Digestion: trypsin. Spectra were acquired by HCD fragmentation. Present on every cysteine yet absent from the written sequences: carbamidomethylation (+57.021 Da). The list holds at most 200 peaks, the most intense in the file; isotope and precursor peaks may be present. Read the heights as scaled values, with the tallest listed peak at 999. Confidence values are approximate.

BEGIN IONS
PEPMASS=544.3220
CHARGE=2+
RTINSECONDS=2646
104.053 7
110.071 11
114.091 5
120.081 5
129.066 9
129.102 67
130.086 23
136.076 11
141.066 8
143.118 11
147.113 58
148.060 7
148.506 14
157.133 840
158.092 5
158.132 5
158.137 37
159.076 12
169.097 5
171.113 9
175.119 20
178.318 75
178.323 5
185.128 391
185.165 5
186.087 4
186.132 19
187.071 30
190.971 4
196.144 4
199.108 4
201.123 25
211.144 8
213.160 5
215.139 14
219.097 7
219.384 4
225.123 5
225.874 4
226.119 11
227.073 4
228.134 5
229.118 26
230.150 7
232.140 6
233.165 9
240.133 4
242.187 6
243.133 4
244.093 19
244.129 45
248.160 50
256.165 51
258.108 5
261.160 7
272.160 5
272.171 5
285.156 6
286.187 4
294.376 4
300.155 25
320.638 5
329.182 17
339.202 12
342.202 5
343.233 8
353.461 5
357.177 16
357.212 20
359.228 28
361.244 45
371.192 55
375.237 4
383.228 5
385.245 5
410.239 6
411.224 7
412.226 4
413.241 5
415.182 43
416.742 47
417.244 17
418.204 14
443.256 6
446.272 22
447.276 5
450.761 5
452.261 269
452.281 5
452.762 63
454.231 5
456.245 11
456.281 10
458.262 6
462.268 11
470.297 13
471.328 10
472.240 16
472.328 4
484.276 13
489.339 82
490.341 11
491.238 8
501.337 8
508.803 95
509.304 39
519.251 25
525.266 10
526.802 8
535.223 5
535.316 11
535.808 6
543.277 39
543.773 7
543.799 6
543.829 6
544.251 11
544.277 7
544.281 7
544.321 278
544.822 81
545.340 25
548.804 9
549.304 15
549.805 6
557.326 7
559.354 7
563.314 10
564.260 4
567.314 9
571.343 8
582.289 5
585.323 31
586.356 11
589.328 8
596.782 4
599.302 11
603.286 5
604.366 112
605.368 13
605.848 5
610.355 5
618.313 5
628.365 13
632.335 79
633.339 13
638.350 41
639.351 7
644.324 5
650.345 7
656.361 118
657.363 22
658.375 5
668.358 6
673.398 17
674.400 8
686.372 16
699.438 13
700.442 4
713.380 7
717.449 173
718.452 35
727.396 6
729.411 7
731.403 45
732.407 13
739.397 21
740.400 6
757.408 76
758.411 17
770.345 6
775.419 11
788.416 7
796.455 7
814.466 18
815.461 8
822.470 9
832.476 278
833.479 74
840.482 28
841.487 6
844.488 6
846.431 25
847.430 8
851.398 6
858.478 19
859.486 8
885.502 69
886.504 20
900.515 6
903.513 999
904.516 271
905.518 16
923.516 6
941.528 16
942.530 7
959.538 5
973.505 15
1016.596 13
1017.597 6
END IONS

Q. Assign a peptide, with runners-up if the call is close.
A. AIADIDKLTK
How sure: 99%

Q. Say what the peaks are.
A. 129.102 (y1-H2O), 130.086 (y1-NH3), 147.113 (y1), 157.133 (a2), 158.137 (a2 isotope), 159.076 (int(AD-CO)), 185.128 (b2), 186.132 (b2 isotope), 187.071 (int(AD)), 201.123 (int(DI-CO)), 215.139 (int(LT)), 229.118 (int(DI)), 230.150 (y2-H2O), 242.187 (int(KL)), 244.129 (int(DK)), 248.160 (y2), 256.165 (b3), 300.155 (int(IAD)), 343.233 (y3-H2O), 357.212 (int(IDK)), 359.228 (y6++), 361.244 (y3), 371.192 (b4), 413.241 (int(IADI)), 415.182 (int(ADID)), 416.742 (y7++), 417.244 (y7++ isotope), 443.256 (y8-H2O++), 452.261 (y8++), 452.762 (y8++ isotope), 456.281 (a5), 458.262 (int(DKLT)), 462.268 (b9-H2O++), 470.297 (int(IDKL)), 471.328 (y4-H2O), 472.240 (int(DIDK)), 472.328 (y4-H2O isotope), 484.276 (b5), 489.339 (y4), 490.341 (y4 isotope), 508.803 (y9++), 509.304 (y9++ isotope), 535.316 (precursor-H2O++), 535.808 (precursor-NH3++), 544.321 (precursor++), 544.822 (precursor++ isotope), 586.356 (y5-H2O), 599.302 (b6), 604.366 (y5), 605.368 (y5 isotope), 699.438 (y6-H2O), 700.442 (y6-H2O isotope), 717.449 (y6), 718.452 (y6 isotope), 727.396 (b7), 814.466 (y7-H2O), 822.470 (b8-H2O), 832.476 (y7), 833.479 (y7 isotope), 840.482 (b8), 841.487 (b8 isotope), 885.502 (y8-H2O), 886.504 (y8-H2O isotope), 903.513 (y8), 904.516 (y8 isotope), 905.518 (y8 2nd isotope), 923.516 (b9-H2O), 941.528 (b9), 942.530 (b9 isotope), 1016.596 (y9), 1017.597 (y9 isotope)

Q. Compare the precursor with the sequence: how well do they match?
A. The calculated m/z comes out at 544.3215, for an error of +0.9 ppm.

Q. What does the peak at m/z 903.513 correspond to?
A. m/z 903.513: y8, the last 8 residues (ADIDKLTK), charge 1+.